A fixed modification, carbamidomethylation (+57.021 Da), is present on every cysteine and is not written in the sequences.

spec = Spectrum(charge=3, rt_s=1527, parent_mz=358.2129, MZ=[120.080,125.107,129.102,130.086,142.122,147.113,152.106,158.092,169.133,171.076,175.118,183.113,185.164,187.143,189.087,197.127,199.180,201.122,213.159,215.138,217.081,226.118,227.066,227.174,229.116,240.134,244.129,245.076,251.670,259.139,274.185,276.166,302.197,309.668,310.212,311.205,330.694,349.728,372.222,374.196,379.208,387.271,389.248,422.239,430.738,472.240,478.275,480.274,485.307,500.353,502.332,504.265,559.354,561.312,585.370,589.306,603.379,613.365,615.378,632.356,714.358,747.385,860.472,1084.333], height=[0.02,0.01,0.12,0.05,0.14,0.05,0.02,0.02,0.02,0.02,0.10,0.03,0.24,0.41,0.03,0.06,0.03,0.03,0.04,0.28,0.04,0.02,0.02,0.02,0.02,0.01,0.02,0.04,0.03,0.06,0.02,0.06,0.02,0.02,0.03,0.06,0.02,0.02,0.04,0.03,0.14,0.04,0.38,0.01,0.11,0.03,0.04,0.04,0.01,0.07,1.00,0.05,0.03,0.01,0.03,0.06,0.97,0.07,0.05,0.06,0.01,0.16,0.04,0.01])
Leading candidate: LVLDKDLEK, 0.99
Modifications: none; Precursor mass error: -0.7 ppm; Intensity explained: 17%; Bond coverage: 6 of 8; Organism: Caenorhabditis elegans; Observed mass: 1071.617 Da; Stretches of unproven order: D6-E8
Explained peaks:
m/z 129.102: y(1)-H2O
m/z 130.086: y(1)-NH3
m/z 147.113: y(1)
m/z 185.164: a(2)
m/z 213.159: b(2)
m/z 374.196: y(6)(2+)
m/z 430.738: y(7)(2+)
m/z 480.274: y(8)(2+)
m/z 504.265: y(4)
m/z 632.356: y(5)
m/z 747.385: y(6)
m/z 860.472: y(7)

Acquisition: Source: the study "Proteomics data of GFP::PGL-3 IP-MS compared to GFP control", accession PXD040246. The specimen is from Caenorhabditis elegans. Sample details: material: embryos; treatment: heat stress (26 °C); extract: GFP-Trap immunoprecipitation. The protein sample was treated with trypsin for digestion. Tandem mass spectra were obtained on Orbitrap Exploris 480 by means of HCD fragmentation.